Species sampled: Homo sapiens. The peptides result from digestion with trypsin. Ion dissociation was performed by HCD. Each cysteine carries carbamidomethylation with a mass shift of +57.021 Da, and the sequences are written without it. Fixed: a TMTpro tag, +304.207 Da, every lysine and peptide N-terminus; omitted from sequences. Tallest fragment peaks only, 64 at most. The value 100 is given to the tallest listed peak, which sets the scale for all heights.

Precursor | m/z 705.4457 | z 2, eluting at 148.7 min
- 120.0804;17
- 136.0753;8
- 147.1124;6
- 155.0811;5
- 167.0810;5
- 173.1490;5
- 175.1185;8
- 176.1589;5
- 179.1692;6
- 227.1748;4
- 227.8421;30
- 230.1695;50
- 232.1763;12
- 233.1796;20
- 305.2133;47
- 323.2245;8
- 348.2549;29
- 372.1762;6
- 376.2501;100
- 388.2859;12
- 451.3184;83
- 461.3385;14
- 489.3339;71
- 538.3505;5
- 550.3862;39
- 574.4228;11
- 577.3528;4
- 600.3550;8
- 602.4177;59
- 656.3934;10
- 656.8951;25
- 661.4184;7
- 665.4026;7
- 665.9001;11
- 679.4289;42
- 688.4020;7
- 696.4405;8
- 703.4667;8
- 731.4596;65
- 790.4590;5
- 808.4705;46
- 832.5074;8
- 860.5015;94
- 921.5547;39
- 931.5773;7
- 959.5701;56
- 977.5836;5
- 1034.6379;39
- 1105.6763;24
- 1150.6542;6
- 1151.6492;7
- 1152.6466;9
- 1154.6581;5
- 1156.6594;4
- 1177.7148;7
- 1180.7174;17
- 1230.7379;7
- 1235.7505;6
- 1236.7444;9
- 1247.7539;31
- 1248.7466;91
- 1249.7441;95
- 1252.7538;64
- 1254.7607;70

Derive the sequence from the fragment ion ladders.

The precursor, m/z 705.4457 with charge state 2+, has neutral mass 1408.877 Da.

Starting from water plus a proton (19.018), the y series reads from the C-terminus:
y1 451.3184: +432.3006 = K(+304.21)
y2 550.3862: +99.0678 = V
y3 679.4289: +129.0427 = E
y4 808.4705: +129.0416 = E
y5 921.5547: +113.0842 = L/I
y6 1034.6379: +113.0832 = L/I
Gap from the last y ion to MH+: 375.25 = A with the terminal +304.21

b series from the N-terminal end, starting value H+ (1.007):
b1 376.2501: +375.2428 = A with the terminal +304.21
b2 489.3339: +113.0838 = L/I
b3 602.4177: +113.0838 = L/I
b4 731.4596: +129.0419 = E
b5 860.5015: +129.0419 = E
b6 959.5701: +99.0686 = V
Remaining mass between the last b ion and MH+ - H2O: 432.30 = K(+304.21)

Match = ALLEEVK, mass (calc.) = 1408.879 Da. The steps do not tell L from I, so the letters chosen there are not shown by the ladders.

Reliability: secure, 99%
Peak labels: [(376.25, "b1"), (860.50, "b5"), (451.32, "y1"), (489.33, "b2"), (731.46, "b4"), (602.42, "b3"), (959.57, "b6"), (305.21, "tag ion"), (808.47, "y4"), (679.43, "y3"), (550.39, "y2"), (921.55, "y5"), (1034.64, "y6"), (348.25, "a1"), (461.34, "a2"), (574.42, "a3"), (703.47, "a4"), (696.44, "parent-H2O(2+)"), (832.51, "a5"), (931.58, "a6"), (661.42, "y3-H2O"), (372.18, "internal LEE"), (790.46, "y4-H2O"), (227.17, "internal LL")]